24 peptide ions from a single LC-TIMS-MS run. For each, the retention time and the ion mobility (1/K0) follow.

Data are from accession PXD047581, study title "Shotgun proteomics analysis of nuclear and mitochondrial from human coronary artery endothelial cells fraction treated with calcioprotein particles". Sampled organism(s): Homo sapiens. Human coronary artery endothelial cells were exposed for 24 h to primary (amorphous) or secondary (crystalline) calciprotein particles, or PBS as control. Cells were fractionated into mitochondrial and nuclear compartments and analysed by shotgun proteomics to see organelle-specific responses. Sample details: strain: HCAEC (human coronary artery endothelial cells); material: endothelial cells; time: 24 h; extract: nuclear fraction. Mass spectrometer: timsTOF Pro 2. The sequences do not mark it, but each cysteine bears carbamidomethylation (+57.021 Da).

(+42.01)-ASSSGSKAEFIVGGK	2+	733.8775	19.7	1.054
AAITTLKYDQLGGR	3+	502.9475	21.9	0.776
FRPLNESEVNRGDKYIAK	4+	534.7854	15.4	0.832
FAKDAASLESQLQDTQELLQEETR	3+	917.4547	43.1	0.994
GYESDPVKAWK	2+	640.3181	15.8	0.956
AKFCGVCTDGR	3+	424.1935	9.5	0.721
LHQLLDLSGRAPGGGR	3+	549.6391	19.7	0.855
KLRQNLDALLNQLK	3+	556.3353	31.3	0.798
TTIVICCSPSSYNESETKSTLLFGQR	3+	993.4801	35.9	1.024
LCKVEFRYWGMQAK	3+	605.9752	20.3	0.873
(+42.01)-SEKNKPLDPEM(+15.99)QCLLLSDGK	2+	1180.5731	40.9	1.264
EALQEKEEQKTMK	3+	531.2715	7.5	0.799
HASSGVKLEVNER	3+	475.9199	9.0	0.830
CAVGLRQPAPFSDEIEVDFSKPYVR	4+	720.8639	40.3	0.959
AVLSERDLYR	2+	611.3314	16.5	0.938
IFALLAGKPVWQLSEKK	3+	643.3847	39.1	0.941
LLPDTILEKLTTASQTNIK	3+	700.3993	45.6	0.949
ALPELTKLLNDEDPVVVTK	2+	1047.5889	44.7	1.263
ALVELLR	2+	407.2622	29.4	0.760
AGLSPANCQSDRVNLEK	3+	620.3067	14.9	0.855
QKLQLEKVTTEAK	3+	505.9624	11.5	0.829
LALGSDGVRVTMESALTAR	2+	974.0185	36.1	1.248
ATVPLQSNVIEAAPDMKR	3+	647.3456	28.5	0.910
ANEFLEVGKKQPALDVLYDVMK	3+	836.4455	45.1	0.983